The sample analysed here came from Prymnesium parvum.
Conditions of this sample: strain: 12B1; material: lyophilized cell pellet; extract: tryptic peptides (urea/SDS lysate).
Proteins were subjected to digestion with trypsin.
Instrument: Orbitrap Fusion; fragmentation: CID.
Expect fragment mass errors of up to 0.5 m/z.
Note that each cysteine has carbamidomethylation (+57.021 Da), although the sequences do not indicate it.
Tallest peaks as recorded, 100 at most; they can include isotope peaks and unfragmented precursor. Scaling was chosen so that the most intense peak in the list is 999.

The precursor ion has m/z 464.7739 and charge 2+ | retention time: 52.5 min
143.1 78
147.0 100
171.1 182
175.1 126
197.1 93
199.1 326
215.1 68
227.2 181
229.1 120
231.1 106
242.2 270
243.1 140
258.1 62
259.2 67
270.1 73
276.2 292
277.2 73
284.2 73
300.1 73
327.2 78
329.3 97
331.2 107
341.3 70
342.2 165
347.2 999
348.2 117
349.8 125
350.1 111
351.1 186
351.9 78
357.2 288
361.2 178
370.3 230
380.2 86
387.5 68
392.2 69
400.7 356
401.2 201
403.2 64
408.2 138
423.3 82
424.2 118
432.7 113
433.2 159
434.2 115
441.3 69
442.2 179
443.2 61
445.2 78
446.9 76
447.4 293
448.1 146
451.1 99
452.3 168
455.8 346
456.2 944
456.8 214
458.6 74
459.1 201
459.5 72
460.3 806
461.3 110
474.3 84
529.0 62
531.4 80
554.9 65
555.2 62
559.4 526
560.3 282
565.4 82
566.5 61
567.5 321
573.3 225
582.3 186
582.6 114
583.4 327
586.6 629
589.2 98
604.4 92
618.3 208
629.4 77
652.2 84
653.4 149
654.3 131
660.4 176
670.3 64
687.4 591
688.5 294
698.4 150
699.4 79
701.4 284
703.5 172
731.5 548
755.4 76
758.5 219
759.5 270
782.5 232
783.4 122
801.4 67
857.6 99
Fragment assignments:
| m/z | ion |
|---|---|
| 147.0 | y1 +K |
| 276.2 | y2 +E |
| 347.2 | y3 +A |
| 460.3 | y4 +L |
| 559.4 | y5 +V |
| 687.4 | y6 +Q |
| 400.7 | y7++ +L |
| 857.6 | y8 +G |
| 242.2 | b3 +AGL |
| 370.3 | b4 +Q |
| 653.4 | b7 +VLA |
| 782.5 | b8 +E |
| 258.1 | y2-H2O |
| 259.2 | y2-NH3 |
| 442.2 | y4-H2O |
| 452.3 | b5-NH3 |
| 565.4 | b6-NH3 |
| 441.3 | a5 |
| 456.2 | precursor-H2O++ |
| 443.2 | y4-H2O 13C |
| 461.3 | y4 13C |
| 688.5 | y6 13C |
Candidate: AGLQVLAEK
Conf.: confident
Mods: none
Calculated monoisotopic mass: 927.5389 Da
Mass error: -6.1 ppm
Matched intensity: 37%
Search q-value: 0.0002
From protein: Transcription elongation factor spt6 (AB1Y20_004385, A0AB34IWD6)
Residues: 584-592
Protein's organism: Prymnesium parvum
Measured neutral mass: 927.533 Da
Order not shown by the fragments: none